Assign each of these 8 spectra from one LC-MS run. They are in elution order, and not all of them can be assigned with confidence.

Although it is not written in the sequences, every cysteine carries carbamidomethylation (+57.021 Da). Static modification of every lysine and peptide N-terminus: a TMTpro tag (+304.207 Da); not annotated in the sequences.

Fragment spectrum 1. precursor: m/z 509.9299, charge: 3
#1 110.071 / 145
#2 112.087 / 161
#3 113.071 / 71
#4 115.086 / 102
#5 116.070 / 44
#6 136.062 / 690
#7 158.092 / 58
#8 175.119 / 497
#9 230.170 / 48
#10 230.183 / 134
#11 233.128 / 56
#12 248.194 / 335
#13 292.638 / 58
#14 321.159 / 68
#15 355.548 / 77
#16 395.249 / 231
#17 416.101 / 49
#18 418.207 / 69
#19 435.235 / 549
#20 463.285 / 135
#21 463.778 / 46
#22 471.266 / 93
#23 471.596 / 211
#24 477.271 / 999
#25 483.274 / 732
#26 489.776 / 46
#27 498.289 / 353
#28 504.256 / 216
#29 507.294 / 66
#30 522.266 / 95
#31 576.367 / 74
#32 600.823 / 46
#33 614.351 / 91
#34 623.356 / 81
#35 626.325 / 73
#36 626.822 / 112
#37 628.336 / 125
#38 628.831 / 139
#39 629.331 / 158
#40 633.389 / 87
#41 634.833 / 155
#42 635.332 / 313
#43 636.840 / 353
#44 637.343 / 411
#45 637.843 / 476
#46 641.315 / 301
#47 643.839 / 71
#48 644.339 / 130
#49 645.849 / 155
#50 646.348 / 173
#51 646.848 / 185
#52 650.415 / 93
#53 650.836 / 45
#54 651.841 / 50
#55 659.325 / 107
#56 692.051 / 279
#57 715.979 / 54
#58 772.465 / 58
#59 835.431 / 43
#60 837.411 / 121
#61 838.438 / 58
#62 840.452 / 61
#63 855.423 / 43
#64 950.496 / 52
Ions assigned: 110.071 imm. H | 112.087 imm. R-NH3 | 158.092 y1-NH3 | 175.119 y1 | 321.159 y2-NH3 | 395.249 b5++ | 418.207 y3-NH3 | 435.235 y3 | 463.285 b2 | 463.778 b6++ | 477.271 precursor-H3PO4+++ | 498.289 b7-H3PO4++ | 504.256 precursor-NH3+++ | 576.367 b3 | 633.389 b4 | 641.315 y5-H3PO4 | 772.465 b5-NH3
Best hit: GTLGRHS[Phospho]PYR
Match probability: 99%
Intensity explained: 36%
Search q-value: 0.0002
Source protein: Abl interactor 2 (ABI2, Q9NYB9)
Neutral mass: 1526.768 Da

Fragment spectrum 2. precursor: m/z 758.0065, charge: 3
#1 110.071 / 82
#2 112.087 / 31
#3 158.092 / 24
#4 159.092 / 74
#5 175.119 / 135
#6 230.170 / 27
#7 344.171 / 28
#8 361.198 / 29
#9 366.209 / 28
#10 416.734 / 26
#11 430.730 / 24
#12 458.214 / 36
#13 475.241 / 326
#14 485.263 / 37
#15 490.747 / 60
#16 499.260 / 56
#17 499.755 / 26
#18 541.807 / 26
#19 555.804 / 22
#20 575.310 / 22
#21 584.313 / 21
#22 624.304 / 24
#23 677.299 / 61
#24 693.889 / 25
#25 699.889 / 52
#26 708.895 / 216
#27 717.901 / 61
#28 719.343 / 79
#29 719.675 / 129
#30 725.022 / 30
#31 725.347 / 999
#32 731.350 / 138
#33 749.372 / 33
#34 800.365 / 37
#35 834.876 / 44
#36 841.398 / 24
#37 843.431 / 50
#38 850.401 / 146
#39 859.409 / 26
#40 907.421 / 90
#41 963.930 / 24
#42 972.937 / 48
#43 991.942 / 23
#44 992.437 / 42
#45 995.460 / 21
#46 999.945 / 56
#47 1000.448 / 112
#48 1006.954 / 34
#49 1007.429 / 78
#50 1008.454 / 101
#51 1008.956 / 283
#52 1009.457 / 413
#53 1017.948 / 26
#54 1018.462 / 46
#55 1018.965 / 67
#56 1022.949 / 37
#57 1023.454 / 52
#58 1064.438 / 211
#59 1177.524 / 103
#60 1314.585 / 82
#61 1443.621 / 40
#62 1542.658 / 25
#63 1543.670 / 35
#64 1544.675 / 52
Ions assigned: 110.071 imm. H | 112.087 imm. R-NH3 | 158.092 y1-NH3 | 159.092 imm. W | 175.119 y1 | 344.171 y2-NH3 | 361.198 y2 | 366.209 b4-H3PO4++ | 430.730 b5-H3PO4++ | 458.214 y3-NH3 | 475.241 y3 | 499.260 b6-H3PO4++ | 555.804 b7-H3PO4++ | 575.310 b3-H3PO4 | 584.313 b8-H3PO4++ | 677.299 y5 | 725.347 precursor-H3PO4+++ | 749.372 b12-H3PO4++ | 800.365 y14++ | 834.876 y15-H3PO4++ | 850.401 b14-H3PO4++ | 907.421 b15-H3PO4++ | 1064.438 y10 | 1177.524 y11 | 1314.585 y12 | 1443.621 y13
Best hit: SNS[Phospho]REHLGGGSESDNWR
Match probability: 60%
Alternative assignments: S[Phospho]NSREHLGGGSESDNWR [40%]
The doubt is over which residue is modified.
Source protein: Protein bicaudal C homolog 1 (BICC1, Q9H694)
Neutral mass: 2270.998 Da

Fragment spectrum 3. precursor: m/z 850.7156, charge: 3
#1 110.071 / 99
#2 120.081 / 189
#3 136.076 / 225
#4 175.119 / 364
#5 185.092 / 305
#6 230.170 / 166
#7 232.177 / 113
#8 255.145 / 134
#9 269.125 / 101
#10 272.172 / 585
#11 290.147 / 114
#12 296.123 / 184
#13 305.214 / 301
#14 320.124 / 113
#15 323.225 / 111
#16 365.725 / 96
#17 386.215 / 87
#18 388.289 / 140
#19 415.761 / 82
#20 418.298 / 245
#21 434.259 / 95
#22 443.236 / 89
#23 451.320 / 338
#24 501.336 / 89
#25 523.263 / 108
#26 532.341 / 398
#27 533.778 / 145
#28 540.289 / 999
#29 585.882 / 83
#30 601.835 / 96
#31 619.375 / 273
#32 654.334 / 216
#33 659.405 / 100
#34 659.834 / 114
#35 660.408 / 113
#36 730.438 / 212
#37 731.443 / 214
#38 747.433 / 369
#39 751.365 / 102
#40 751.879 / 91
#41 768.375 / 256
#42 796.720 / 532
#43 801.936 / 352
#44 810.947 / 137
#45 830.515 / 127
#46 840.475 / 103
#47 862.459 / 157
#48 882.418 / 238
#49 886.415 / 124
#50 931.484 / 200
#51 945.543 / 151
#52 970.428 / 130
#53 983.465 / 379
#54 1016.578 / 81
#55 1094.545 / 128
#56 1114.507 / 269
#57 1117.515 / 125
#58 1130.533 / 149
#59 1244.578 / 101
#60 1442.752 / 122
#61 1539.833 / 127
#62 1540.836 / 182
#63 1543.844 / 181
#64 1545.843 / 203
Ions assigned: 120.081 imm. F | 136.076 imm. Y | 175.119 y1 | 255.145 y2-NH3 | 269.125 int. NPG | 272.172 y2 | 305.214 intact tag | 386.215 y3 | 418.298 b1 | 443.236 y4 | 523.263 y5-NH3 | 532.341 b2 | 540.289 y5 | 619.375 b3 | 654.334 y6 | 747.433 b4 | 768.375 y7 | 862.459 b5 | 882.418 y8 | 931.484 b6-H3PO4 | 983.465 y9 | 1094.545 b7-H3PO4 | 1130.533 y10 | 1244.578 y11
Best hit: LNSQDS[Phospho]YNNFTNNNPGNPR
Match probability: 99%
Intensity explained: 50%
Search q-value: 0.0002
Source protein: BCAS3 microtubule associated cell migration factor (BCAS3, Q9H6U6)
Neutral mass: 2549.125 Da

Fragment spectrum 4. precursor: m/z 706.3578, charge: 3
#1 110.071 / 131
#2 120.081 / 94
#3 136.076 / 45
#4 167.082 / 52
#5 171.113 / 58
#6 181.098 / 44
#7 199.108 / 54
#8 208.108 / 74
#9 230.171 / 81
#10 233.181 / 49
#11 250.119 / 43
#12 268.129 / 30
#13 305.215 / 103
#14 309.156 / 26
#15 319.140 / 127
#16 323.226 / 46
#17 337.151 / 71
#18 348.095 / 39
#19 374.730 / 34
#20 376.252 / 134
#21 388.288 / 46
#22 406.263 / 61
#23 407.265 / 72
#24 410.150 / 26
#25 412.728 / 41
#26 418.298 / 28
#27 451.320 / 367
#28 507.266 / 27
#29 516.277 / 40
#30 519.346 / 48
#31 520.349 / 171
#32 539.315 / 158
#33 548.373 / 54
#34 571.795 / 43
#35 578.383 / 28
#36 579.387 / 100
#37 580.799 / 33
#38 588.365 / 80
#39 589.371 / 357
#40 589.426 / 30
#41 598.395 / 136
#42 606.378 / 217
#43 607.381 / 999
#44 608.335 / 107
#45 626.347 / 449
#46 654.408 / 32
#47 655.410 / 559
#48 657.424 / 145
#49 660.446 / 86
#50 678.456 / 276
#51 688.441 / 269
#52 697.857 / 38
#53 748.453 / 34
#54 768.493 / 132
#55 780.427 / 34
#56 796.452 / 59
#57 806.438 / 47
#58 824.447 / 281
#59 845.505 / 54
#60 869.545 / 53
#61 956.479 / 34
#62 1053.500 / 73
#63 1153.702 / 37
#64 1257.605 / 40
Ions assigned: 120.081 imm. F | 136.076 imm. Y | 305.215 intact tag | 376.252 b1 | 451.320 y1 | 539.315 b2 | 608.335 b3-H2O | 626.347 b3 | 655.410 y3 | 768.493 y4 | 796.452 a5 | 806.438 b5-H2O | 824.447 b5 | 869.545 y5 | 1053.500 b7-H3PO4
Best hit: AYSPTCS[Phospho]PTLGFK
Match probability: 99%
Intensity explained: 36%
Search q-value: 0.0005
Source protein: Transcription factor Gibbin (AHDC1, Q5TGY3)
Neutral mass: 2116.052 Da

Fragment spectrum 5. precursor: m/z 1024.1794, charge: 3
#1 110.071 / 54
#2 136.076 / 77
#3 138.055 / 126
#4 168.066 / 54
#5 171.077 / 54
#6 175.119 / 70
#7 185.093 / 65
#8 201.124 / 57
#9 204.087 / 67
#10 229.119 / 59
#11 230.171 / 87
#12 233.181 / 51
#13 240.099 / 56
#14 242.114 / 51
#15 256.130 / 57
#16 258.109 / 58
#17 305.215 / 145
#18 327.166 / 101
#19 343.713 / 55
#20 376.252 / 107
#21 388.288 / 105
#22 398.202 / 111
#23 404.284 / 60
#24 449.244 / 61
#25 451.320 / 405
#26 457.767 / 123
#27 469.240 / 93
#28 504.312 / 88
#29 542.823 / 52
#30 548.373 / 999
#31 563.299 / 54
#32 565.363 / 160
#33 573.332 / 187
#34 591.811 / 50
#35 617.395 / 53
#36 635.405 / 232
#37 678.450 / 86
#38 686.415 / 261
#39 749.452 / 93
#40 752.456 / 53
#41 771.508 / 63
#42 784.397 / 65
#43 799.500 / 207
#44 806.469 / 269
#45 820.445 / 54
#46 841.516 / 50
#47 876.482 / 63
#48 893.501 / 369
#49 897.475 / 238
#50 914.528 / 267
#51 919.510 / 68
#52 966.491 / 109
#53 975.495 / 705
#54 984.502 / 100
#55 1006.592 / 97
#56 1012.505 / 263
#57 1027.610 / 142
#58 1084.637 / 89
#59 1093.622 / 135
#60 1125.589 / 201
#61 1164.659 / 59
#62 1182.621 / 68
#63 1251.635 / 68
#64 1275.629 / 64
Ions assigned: 185.093 int. SP | 201.124 int. SL | 229.119 int. ID | 305.215 intact tag | 376.252 b1 | 451.320 y1 | 504.312 b2 | 548.373 y2 | 573.332 b3-H3PO4 | 617.395 y3-H2O | 635.405 y3 | 686.415 b4-H3PO4 | 749.452 y4 | 784.397 b4 | 799.500 b5-H3PO4 | 806.469 y5 | 876.482 y6-NH3 | 893.501 y6 | 897.475 b5 | 914.528 b6-H3PO4 | 1006.592 y7 | 1012.505 b6 | 1027.610 b7-H3PO4 | 1084.637 b8-H3PO4 | 1093.622 y8 | 1125.589 b7 | 1164.659 y9 | 1182.621 b8 | 1251.635 b9-H2O
Best hit: AQS[Phospho]LIDLGSSSSTSSTASLSGNSPK
Match probability: 90%
Intensity explained: 62%
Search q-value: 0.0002
Source protein: Intersectin-2 (ITSN2, Q9NZM3)
Neutral mass: 3069.516 Da

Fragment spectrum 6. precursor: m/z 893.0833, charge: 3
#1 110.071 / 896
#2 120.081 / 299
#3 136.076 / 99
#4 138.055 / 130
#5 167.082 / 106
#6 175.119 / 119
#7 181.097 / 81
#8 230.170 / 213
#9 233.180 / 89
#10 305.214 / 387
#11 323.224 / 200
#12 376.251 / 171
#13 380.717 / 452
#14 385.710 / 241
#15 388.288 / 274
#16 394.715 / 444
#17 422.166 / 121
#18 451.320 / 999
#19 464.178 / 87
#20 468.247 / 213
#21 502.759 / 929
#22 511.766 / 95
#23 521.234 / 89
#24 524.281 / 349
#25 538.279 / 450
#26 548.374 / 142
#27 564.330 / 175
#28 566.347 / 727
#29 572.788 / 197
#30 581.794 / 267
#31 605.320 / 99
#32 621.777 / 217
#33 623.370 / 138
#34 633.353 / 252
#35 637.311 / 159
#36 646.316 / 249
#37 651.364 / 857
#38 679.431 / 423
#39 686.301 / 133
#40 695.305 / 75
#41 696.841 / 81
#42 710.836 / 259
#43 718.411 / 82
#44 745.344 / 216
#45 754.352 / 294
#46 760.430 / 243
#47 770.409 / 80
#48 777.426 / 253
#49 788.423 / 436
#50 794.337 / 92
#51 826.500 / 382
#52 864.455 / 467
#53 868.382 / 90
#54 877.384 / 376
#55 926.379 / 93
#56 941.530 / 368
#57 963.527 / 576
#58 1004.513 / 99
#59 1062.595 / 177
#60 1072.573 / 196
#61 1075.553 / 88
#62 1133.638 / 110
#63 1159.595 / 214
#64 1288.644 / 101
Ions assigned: 110.071 imm. H | 120.081 imm. F | 305.214 intact tag | 376.251 b1 | 385.710 b5-H2O++ | 394.715 b5++ | 451.320 y1 | 468.247 b6++ | 502.759 b7-H3PO4++ | 538.279 b8-H3PO4++ | 564.330 b3 | 566.347 y2 | 581.794 b9-H3PO4++ | 621.777 b9-H2O++ | 623.370 a4 | 633.353 b4-H2O | 646.316 b10-H3PO4++ | 651.364 b4 | 679.431 y3 | 686.301 b10-H2O++ | 695.305 b10++ | 710.836 b11-H3PO4++ | 754.352 b12-H3PO4++ | 760.430 a5 | 770.409 b5-H2O | 788.423 b5 | 794.337 b12-H2O++ | 826.500 y4 | 877.384 b14-H3PO4++ | 926.379 b14++ | 941.530 y5 | 1004.513 b7-H3PO4 | 1072.573 y6 | 1075.553 b8-H3PO4 | 1159.595 y7 | 1288.644 y8
Best hit: ATSSHFS[Phospho]ASEESMDFLDK
Match probability: 95%
Intensity explained: 70%
Source protein: MYND-type zinc finger-containing chromatin reader ZMYND8 (ZMYND8, Q9ULU4)
Neutral mass: 2676.228 Da

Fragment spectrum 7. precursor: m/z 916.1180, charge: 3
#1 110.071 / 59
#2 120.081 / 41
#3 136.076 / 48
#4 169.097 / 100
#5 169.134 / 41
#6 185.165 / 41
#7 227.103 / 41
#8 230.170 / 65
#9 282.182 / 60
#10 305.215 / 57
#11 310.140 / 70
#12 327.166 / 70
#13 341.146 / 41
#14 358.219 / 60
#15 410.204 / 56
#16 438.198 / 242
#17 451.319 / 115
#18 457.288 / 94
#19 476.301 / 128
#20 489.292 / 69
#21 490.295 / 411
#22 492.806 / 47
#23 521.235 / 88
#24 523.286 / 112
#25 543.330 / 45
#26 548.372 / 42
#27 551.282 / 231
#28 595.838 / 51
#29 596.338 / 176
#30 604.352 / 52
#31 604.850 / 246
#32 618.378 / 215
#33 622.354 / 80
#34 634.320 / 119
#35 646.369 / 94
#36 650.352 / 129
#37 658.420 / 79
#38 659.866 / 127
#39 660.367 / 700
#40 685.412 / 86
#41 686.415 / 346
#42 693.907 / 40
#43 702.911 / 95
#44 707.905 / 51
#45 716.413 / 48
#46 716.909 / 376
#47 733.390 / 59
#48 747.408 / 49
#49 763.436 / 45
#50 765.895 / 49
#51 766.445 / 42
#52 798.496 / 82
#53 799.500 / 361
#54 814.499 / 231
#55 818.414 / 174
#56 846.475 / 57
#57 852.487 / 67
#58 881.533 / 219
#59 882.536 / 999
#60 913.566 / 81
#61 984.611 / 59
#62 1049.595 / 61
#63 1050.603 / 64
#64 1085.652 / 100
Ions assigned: 110.071 imm. H | 169.097 y2-H2O | 305.215 intact tag | 618.378 b3 | 814.499 b5 | 913.566 b6 | 984.611 b7 | 1085.652 b8
Best hit: LAEPVVATPALVAAAPTS[Phospho]PDHS[Phospho]PA
Match probability: 40%
Alternative assignments: LAEPVVATPALVAAAPT[Phospho]SPDHS[Phospho]PA [10%]; LAEPVVATPALVAAAPT[Phospho]S[Phospho]PDHSPA [5%]; anything else [45%]
The doubt is over which residue is modified.
Neutral mass: 2745.332 Da

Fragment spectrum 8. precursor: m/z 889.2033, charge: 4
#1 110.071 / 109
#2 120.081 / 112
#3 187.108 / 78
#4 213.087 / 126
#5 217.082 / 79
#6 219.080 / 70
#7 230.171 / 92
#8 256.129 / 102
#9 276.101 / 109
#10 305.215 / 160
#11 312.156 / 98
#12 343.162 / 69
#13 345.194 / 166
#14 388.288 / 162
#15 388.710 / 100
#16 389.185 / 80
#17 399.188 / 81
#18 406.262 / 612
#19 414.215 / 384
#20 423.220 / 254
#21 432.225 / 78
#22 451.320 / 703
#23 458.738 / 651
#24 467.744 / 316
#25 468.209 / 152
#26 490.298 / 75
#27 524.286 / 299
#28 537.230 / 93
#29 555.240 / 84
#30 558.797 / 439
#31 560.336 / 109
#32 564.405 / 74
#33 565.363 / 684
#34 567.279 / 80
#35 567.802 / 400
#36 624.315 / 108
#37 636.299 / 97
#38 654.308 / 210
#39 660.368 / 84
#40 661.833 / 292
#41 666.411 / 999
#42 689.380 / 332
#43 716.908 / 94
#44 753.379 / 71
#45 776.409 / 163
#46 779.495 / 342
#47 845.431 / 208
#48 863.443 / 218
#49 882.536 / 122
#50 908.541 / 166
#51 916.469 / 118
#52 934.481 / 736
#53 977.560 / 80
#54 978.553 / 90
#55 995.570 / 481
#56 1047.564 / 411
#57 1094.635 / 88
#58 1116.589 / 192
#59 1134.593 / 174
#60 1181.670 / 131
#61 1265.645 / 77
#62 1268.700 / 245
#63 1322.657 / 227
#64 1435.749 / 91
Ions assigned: 187.108 int. VS | 213.087 int. PD | 217.082 int. ES | 219.080 int. SM | 276.101 int. SMG | 305.215 intact tag | 312.156 int. PDV | 389.185 int. ISMG | 399.188 int. PDVS | 406.262 b1 | 451.320 y1 | 560.336 b3 | 565.363 y2 | 666.411 y3 | 689.380 b4 | 776.409 b5 | 779.495 y4 | 845.431 b6-H2O | 863.443 b6 | 908.541 y5 | 916.469 b7-H2O | 934.481 b7 | 977.560 y6-H2O | 995.570 y6 | 1047.564 b8 | 1094.635 y7 | 1134.593 b9 | 1181.670 y8 | 1265.645 b10 | 1268.700 y9 | 1322.657 b11 | 1435.749 b12
Best hit: TPGESSAISMGIVSVSS[Phospho]PDVSSVSELTNK
Match probability: 60%
Alternative assignments: TPGESSAISMGIVS[Phospho]VSSPDVSSVSELTNK [20%]; TPGESSAISMGIVSVS[Phospho]SPDVSSVSELTNK [15%]
The doubt is over which residue is modified.
Source protein: E3 ubiquitin-protein ligase HECTD1 (HECTD1, Q9ULT8)
Neutral mass: 3552.784 Da

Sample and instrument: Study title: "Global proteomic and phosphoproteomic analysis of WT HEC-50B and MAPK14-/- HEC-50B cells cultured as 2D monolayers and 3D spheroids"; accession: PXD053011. In terms of species, the sample is from Homo sapiens. The sample: strain: HEC-50B; material: cells; time: 12 days culture; extract: phosphopeptides (Fe-NTA enrichment); mixed conditions: wild type and MAPK14 knockout, 2D monolayer and 3D spheroid; fraction: 1. The protein sample was treated with trypsin for digestion. Instrument used: Orbitrap Exploris 480. Fragmentation used: HCD.